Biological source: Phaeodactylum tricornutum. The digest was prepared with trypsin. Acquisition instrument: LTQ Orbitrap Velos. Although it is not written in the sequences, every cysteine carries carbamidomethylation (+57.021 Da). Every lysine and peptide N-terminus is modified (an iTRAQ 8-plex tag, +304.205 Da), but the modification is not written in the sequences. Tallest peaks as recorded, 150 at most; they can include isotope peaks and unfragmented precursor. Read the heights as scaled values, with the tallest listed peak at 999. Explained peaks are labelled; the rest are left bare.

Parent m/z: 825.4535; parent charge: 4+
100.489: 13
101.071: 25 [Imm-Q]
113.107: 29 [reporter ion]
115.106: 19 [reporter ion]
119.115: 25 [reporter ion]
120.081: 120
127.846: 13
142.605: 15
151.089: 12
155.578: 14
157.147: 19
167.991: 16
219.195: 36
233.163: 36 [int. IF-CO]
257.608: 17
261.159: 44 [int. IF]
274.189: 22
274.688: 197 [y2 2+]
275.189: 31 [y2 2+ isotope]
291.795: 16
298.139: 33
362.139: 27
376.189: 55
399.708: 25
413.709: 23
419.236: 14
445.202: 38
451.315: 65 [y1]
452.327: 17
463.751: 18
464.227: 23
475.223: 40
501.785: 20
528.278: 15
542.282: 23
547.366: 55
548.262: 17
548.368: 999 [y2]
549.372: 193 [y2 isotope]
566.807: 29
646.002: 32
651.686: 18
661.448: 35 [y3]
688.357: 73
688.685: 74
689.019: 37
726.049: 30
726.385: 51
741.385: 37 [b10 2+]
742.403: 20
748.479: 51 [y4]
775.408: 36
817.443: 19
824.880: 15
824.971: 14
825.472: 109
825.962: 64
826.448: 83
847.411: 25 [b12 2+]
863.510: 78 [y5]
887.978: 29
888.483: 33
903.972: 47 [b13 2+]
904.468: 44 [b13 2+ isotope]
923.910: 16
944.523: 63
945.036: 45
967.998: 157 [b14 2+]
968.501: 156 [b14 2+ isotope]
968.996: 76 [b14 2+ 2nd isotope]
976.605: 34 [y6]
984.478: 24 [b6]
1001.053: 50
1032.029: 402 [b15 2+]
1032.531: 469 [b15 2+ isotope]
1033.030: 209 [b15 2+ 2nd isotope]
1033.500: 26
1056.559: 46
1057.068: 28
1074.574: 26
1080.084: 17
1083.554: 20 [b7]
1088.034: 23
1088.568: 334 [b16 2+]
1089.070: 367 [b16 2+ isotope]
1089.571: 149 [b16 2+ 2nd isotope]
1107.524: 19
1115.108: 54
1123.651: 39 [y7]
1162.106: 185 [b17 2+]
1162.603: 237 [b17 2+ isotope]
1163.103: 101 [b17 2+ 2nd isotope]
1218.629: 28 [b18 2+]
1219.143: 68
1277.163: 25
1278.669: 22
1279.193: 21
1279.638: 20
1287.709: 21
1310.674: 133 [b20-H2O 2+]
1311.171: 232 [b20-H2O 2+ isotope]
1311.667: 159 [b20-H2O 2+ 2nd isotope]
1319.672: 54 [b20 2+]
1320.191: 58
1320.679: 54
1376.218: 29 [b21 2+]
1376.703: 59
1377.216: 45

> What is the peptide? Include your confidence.
NM(ox)PYTGVIERPDLQQIFLDSLPK
Reliability: 99%
Lower-ranked matches: none

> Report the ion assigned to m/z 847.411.
The peak at m/z 847.411 is the ion b12 2+, which here means the first 12 residues (NMPYTGVIERPD), charge 2+.